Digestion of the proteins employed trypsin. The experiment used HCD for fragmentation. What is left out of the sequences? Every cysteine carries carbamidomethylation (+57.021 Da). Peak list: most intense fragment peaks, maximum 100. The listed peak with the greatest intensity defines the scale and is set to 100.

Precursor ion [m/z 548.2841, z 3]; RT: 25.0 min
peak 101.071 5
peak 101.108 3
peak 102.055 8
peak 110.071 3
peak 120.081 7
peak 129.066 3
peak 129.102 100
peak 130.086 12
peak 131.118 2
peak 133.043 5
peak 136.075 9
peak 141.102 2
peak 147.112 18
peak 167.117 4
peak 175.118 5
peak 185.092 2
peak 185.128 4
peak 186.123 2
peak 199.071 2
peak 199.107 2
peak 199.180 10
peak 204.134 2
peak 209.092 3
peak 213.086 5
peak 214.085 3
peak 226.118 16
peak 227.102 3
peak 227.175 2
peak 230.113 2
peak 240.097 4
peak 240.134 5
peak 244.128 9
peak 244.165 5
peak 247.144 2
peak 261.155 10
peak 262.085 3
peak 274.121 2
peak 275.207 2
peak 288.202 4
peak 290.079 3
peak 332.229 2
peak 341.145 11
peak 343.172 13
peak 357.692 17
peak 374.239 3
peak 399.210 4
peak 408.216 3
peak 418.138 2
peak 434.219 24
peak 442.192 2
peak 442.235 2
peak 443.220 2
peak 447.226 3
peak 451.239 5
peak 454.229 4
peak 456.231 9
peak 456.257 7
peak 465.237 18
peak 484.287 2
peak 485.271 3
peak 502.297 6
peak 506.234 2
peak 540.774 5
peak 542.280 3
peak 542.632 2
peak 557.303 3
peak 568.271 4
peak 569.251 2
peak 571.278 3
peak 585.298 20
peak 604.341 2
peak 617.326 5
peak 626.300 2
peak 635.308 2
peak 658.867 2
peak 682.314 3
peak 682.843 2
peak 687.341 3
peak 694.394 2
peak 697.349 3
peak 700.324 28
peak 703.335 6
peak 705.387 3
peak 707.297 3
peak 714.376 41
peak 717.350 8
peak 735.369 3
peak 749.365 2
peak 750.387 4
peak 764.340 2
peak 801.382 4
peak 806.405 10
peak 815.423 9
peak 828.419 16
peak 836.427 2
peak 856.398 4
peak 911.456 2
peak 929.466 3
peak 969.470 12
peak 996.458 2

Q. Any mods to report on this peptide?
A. No, nothing to report.

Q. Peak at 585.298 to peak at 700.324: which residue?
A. The two peaks differ by 115.026; this matches aspartate (D), residue mass 115.027.

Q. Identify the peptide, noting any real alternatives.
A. RADLEDKTPDQLNK
Confidence: confident

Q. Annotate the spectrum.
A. [(129.102, "y1-H2O"), (714.376, "y6"), (700.324, "b6"), (585.298, "b5"), (147.112, "y1"), (465.237, "b8++"), (357.692, "y6++"), (828.419, "b7"), (343.172, "b3"), (130.086, "y1-NH3"), (341.145, "PDQ internal"), (261.155, "y2"), (456.231, "b8-H2O++"), (815.423, "y7"), (244.128, "y2-NH3"), (102.055, "imm. E"), (456.257, "b4"), (502.297, "y4"), (101.071, "imm. Q"), (213.086, "PD internal"), (617.326, "y5"), (399.210, "y7-H2O++"), (568.271, "b5-NH3"), (454.229, "PDQL internal"), (374.239, "y3"), (557.303, "a5"), (542.280, "precursor-H2O+++"), (408.216, "y7++"), (485.271, "y4-NH3"), (571.278, "b10++"), (101.108, "imm. K"), (697.349, "y6-NH3"), (929.466, "b8"), (682.314, "b6-H2O"), (185.092, "PD-CO internal"), (626.300, "b11-H2O++"), (682.843, "b12-H2O++"), (199.107, "TP internal"), (911.456, "b8-H2O"), (484.287, "y4-H2O"), (442.192, "TPDQ internal"), (635.308, "b11++")]
Further peaks fit a co-eluting peptide: ILCEQCMTSNQKK [z=3] - b2 227.175, y2 275.207, y5 604.341, y6 705.387, y7 836.427, y8 996.458